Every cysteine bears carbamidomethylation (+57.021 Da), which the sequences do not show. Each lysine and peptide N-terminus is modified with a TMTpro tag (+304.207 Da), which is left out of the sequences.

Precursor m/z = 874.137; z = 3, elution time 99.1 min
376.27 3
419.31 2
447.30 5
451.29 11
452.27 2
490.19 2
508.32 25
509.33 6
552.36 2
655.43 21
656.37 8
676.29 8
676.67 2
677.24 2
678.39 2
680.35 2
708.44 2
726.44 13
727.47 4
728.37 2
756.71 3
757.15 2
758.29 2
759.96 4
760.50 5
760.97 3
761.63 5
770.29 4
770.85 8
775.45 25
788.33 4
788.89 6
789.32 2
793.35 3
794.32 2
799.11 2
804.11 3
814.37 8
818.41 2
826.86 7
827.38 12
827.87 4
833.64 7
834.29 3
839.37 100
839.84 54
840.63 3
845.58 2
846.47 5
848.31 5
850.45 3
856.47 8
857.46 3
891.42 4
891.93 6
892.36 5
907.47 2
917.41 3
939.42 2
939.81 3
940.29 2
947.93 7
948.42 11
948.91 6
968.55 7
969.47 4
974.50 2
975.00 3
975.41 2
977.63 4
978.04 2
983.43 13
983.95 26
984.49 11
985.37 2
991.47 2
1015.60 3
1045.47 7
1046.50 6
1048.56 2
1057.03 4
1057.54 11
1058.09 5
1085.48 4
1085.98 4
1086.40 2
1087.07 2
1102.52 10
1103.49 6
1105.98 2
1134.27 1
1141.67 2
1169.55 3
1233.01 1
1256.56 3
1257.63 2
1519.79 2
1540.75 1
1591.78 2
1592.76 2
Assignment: AAPEDEQGPGPWIEIAFGK (prob. 0.99)
Calculated monoisotopic mass: 2619.3830 Da
Source protein: DUF397 domain-containing protein (KY5_3832, A0A291QAM1)
Residues: 29-47
Order taken from the database: P3-E6, P9-G10, P11-W12
Interpreted peaks: y1 451.29, y2 508.32, y3 655.43, y4 726.44, y5 839.37, y6 968.55, y11^2 759.96, b1 376.27, b2 447.30, b6 917.41, b7 1045.47, b8 1102.52, b10 1256.56, b12^2 770.85, b13^2 827.38, b14^2 891.42, b15^2 948.42, b16^2 983.95, b17^2 1057.03, y1 13C 452.27, y2 13C 509.33, y3 13C 656.37, y4 13C 727.47, y6 13C 969.47, b7 13C 1046.50, b8 13C 1103.49, b10 13C 1257.63

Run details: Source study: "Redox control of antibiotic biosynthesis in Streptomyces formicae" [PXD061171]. Sample origin: Streptomyces formicae. Sample conditions: material: whole-cell biomass; medium: SFM agar; time: 5 days growth. Protein cleavage by trypsin. Precursors were fragmented using CID; instrument: Orbitrap Eclipse. Fragment masses are of low resolution, good to about 0.5 m/z.